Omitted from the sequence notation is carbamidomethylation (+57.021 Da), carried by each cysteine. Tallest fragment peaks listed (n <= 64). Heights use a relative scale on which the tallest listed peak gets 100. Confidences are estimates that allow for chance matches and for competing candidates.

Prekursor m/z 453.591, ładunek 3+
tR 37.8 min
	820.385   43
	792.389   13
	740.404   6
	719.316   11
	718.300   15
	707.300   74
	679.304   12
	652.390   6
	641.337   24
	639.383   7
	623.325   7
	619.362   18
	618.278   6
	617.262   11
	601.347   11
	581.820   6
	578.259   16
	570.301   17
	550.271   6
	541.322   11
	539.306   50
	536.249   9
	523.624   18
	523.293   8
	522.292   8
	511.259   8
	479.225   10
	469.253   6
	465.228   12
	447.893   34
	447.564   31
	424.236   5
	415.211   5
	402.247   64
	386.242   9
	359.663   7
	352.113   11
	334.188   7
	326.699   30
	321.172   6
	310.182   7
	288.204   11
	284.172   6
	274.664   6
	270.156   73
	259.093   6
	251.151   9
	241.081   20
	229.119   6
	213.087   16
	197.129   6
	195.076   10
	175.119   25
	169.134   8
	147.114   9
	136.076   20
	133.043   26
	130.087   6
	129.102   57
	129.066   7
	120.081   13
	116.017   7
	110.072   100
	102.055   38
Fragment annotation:
147.114  y(1) +K
284.172  y(2) +H
469.253  y(4) +NA
570.301  y(5) +T
641.337  y(6) +A
321.172  y(6)++
740.404  y(7) +V
581.820  y(11)++
197.129  b(2) +PV
334.188  b(3) +H
274.664  b(5)++ +LT
619.362  b(6) +A
310.182  b(6)++
129.102  y(1)-H2O
130.087  y(1)-NH3
623.325  y(6)-H2O
601.347  b(6)-H2O
169.134  a(2)
110.072  imm. H
Best candidate: PVHLTAVATNAHK 99%
PTMs: none | Molecular formula: C60H99N19O17 | Bonds covered: 9 of 12 | Observed mass: 1357.751 Da | Residues whose order the peaks leave open: P1-V2, L4-T5, N10-A11

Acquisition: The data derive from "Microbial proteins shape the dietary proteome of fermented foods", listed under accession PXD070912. Experimental condition: material: tempeh; extract: SDS lysate, S-Trap tryptic peptides. Cleavage enzyme: trypsin. The fragmentation method was HCD, and the measurements were made on Orbitrap Exploris 480.